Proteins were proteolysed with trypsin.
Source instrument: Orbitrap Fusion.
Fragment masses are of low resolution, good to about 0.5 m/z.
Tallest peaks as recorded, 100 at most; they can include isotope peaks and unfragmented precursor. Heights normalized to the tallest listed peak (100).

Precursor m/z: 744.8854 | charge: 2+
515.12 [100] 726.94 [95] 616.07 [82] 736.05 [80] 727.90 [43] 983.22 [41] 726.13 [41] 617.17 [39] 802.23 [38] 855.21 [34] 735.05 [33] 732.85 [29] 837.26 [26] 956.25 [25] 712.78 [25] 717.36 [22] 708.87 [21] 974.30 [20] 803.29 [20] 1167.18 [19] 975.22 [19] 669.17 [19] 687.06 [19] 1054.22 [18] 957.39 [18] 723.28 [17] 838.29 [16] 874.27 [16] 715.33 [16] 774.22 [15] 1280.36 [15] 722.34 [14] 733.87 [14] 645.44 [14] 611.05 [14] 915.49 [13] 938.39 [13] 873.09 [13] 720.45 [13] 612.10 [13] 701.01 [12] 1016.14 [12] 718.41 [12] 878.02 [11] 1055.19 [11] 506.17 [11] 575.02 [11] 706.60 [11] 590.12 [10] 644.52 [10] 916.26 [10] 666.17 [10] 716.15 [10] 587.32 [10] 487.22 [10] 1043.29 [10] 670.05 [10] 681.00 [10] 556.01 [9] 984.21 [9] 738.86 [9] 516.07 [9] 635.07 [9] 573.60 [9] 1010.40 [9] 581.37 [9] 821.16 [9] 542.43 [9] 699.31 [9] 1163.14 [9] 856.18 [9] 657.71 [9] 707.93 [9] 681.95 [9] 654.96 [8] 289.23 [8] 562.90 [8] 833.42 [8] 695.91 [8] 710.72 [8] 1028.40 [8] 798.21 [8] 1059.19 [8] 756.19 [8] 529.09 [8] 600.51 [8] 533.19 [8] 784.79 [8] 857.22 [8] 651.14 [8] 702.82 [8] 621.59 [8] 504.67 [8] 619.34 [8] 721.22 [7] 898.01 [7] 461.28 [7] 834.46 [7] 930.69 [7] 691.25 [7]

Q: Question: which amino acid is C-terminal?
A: Arginine [R].

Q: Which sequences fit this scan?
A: SIASSQLSVTPENR
Confidence: 99%

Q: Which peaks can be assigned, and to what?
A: 515.12 y4, 516.07 y4 iso1, 556.01 b6-H2O, 616.07 y5, 617.17 y5 iso1, 669.17 b7-H2O, 670.05 b7-H2O iso1, 715.33 y6, 736.05 precursor-H2O^2+, 756.19 b8-H2O, 774.22 b8, 802.23 y7, 803.29 y7 iso1, 855.21 b9-H2O, 856.18 b9-H2O iso1, 956.25 b10-H2O, 957.39 b10-H2O iso1, 974.30 b10, 1043.29 y9